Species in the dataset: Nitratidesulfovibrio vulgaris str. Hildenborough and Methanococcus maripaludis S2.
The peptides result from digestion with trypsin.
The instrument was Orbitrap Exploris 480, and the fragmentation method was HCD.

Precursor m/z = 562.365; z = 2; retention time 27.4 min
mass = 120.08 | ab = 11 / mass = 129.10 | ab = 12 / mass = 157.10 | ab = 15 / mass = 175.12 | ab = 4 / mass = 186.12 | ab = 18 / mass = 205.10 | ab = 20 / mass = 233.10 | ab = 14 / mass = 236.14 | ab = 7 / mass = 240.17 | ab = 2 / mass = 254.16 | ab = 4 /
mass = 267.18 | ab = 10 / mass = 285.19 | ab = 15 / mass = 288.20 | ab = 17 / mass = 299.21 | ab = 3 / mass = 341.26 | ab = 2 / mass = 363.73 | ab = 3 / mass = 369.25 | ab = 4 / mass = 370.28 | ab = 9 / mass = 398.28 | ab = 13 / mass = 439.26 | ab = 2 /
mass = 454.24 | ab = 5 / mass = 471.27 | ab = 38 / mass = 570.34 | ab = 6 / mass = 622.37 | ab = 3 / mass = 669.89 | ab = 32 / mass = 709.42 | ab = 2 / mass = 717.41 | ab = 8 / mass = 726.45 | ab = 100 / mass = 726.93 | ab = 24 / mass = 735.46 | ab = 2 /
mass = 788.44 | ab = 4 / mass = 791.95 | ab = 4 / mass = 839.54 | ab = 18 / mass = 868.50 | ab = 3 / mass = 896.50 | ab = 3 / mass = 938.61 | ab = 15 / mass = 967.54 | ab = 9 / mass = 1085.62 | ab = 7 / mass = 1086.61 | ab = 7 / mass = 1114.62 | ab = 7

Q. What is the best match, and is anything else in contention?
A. GKVIPIIDLR, firm

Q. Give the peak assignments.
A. y1+ 175.12, b2+ 186.12, b3-H2O+ 267.18, b3+ 285.19, y2+ 288.20, internal KVI 341.26, y6++ 363.73, a4+ 370.28, b4+ 398.28, internal PIID 439.26, y6-NH3+ 709.42, y6+ 726.45, y7+ 839.54, y8+ 938.61
Further peaks fit a co-eluting peptide: TMLPRPTVAFVPQAR [z=3] - b2+ 233.10, y4+ 471.27, y5+ 570.34, y6+ 717.41, y7+ 788.44, b8+ 896.50, b9+ 967.54, y10+ 1085.62, b10+ 1114.62